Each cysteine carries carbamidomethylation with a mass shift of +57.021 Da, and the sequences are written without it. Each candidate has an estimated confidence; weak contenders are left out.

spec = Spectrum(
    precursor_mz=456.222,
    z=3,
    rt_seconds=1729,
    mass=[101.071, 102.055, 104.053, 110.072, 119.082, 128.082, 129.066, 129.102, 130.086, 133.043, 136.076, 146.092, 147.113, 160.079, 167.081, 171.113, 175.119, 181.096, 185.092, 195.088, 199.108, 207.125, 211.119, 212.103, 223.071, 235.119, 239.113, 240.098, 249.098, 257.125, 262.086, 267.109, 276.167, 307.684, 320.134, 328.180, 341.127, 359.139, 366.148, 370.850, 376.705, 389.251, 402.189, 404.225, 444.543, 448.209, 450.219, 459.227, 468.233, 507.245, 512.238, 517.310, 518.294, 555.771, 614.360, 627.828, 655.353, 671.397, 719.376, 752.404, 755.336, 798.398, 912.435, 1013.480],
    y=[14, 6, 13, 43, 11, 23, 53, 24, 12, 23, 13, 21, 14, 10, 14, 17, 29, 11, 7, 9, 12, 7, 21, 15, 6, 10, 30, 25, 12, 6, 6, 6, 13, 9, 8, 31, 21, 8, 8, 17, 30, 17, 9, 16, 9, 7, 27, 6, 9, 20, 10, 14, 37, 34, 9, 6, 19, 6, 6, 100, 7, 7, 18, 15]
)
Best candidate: QQPTCPHELTR (confidence 99%)
Chemical formula: C56H91N19O19S
Matched intensity: 62%
Protein: Cilia- and flagella-associated protein 77 (CFAP77, Q6ZQR2)
Precursor neutral mass: 1365.644 Da
Residues the ladder does not order: none
Peaks accounted for:
a1: 101.071
immonium E: 102.055
immonium H: 110.072
immonium C(cam): 133.043
internal-PT-CO: 171.113
y1: 175.119
internal-PT-H2O: 181.096
internal-PT: 199.108
internal-PH-CO: 207.125
internal-PH: 235.119
b2-H2O: 239.113
b2-NH3: 240.098
internal-HE-H2O: 249.098
b2: 257.125
internal-TC: 262.086
internal-HE: 267.109
y2: 276.167
y5²⁺: 328.180
internal-PTC-H2O: 341.127
internal-PTC: 359.139
y9³⁺: 370.850
y6²⁺: 376.705
y3: 389.251
y7-NH3²⁺: 448.209
precursor-H2O³⁺: 450.219
y8²⁺: 507.245
y4: 518.294
y9²⁺: 555.771
y5: 655.353
y6: 752.404
y7: 912.435
y8: 1013.480

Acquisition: The analysed material came from Homo sapiens. Sample details: material: ejaculated spermatozoa. Digestion was done with trypsin. Fragmentation type: HCD.